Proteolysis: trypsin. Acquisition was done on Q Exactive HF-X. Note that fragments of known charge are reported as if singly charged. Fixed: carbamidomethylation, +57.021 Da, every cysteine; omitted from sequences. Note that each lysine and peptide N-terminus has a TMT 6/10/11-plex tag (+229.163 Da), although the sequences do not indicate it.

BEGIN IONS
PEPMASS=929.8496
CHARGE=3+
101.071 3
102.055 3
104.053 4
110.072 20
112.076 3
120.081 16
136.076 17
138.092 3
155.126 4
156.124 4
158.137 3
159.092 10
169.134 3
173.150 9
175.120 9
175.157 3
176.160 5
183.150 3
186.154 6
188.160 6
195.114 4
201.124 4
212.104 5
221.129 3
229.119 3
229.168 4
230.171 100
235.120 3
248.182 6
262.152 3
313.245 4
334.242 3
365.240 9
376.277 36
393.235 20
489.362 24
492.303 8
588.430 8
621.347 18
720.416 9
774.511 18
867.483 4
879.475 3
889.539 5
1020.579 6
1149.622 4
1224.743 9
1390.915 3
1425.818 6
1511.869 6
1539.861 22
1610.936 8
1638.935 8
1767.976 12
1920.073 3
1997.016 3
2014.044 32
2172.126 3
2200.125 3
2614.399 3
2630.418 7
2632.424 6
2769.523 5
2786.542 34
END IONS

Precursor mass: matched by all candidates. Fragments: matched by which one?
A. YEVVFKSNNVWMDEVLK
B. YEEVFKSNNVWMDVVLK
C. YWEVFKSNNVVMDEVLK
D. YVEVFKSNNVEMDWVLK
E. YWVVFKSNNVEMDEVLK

Best fit: D
How many b and y ions match? 13 for A, 5 for B, 5 for C, 19 for D and 5 for E.

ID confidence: high, 99%
Interpreted peaks: imm. E (102.06), imm. M (104.05), imm. F (120.08), imm. Y (136.08), imm. W (159.09), int(VE-CO) (201.12), int(VE) (229.12), tag ion (230.17), a1+ (365.24), y1+ (376.28), b1+ (393.24), y2+ (489.36), b2+ (492.30), y3+ (588.43), b3+ (621.35), b4+ (720.42), y4+ (774.51), b5+ (867.48), y5+ (889.54), y6+ (1020.58), y7+ (1149.62), b6+ (1224.74), b8+ (1425.82), a9+ (1511.87), b9+ (1539.86), a10+ (1610.94), b10+ (1638.94), b11+ (1767.98), b13-NH3+ (1997.02), b13+ (2014.04), a14+ (2172.13), b14+ (2200.13)